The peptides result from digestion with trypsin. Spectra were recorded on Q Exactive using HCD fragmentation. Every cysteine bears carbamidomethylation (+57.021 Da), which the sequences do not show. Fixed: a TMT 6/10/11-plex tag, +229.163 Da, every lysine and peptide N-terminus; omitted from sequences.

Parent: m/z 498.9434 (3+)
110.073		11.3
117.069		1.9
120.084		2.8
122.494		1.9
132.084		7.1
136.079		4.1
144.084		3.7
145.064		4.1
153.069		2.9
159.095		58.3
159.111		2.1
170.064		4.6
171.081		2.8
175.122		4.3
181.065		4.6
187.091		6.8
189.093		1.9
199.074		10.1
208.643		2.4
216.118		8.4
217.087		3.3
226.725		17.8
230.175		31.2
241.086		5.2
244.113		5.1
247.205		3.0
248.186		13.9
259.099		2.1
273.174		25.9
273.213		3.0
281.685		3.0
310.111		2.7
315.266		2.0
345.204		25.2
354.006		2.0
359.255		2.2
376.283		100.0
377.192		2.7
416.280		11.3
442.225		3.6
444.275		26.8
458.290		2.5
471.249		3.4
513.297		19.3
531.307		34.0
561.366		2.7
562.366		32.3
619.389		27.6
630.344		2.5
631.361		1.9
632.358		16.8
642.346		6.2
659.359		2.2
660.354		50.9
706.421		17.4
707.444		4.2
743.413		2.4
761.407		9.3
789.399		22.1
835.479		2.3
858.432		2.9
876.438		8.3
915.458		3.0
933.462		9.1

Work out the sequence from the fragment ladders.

The precursor, m/z 498.9434 with charge state 3+, has neutral mass 1493.808 Da.

Take water plus a proton (19.018) as the start and read the y series from the C-terminus:
y1 376.283: +357.265 = K(+229.16)
y2 562.366: +186.083 = W
y3 619.389: +57.023 = G
y4 706.421: +87.032 = S
How far from the last y ion to MH+? 788.39 = a gap of unknown composition

b series from the N-terminal end, starting value H+ (1.007):
b1 345.204: +344.197 = D with the terminal +229.16
b2 444.275: +99.071 = V
b3 531.307: +87.032 = S
b4 660.354: +129.047 = E
b5 789.399: +129.045 = E
b6 876.438: +87.039 = S
b7 933.462: +57.024 = G
Going from the last b ion to the whole peptide (MH+ minus water): 543.34 = tentatively K(+229.16) + W, order unknown

Match: DVSEESGWK, calculated mass 1493.777 Da.

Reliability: 99%
Ions assigned:
376.283 y1
159.095 Imm-W
660.354 b4
531.307 b3
562.366 y2
230.175 cleaved tag
619.389 y3
444.275 b2
273.174 y2-NH3(2+)
345.204 b1
789.399 b5
513.297 b3-H2O
706.421 y4
632.358 a4
416.280 a2
199.074 internal SE-H2O
761.407 a5
933.462 b7
216.118 internal GW-CO
876.438 b6
642.346 b4-H2O
241.086 internal EE-H2O
244.113 internal GW
145.064 internal SG
217.087 internal SE
281.685 y2(2+)
359.255 y1-NH3
259.099 internal EE
117.069 internal SG-CO
189.093 internal SE-CO